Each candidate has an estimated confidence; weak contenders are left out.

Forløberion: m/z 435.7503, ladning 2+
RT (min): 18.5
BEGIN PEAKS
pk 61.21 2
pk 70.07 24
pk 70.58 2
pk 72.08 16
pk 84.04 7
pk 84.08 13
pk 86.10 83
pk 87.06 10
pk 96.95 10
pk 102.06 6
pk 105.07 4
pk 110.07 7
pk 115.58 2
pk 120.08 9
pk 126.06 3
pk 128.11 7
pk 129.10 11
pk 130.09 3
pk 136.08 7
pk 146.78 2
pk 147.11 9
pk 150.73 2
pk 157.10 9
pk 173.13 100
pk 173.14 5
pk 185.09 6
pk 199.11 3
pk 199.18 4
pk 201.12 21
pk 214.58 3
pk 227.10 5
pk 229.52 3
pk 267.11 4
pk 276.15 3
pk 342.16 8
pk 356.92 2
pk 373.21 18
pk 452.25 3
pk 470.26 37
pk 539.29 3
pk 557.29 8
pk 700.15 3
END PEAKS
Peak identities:
147.11  y1
276.15  y2
373.21  y3
470.26  y4
557.29  y5
201.12  b2
129.10  y1-H2O
130.09  y1-NH3
452.25  y4-H2O
173.13  a2
157.10  internal SP-CO
185.09  internal SP
199.11  internal PE-CO
227.10  internal PE
70.07  immonium P
72.08  immonium V
84.04  immonium E-H2O
84.08  immonium K-NH3
86.10  immonium L/I
102.06  immonium E
ID: TVLSPPEK
How sure: 99%
Alternatives: none in contention
Modified residues: none
Formula: C39H67N9O13
Error: +0.2 ppm
Explained intensity: 78%
Cleavages seen: 6 of 7
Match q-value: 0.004

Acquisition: Digestion of the proteins employed trypsin. Fragmented using HCD.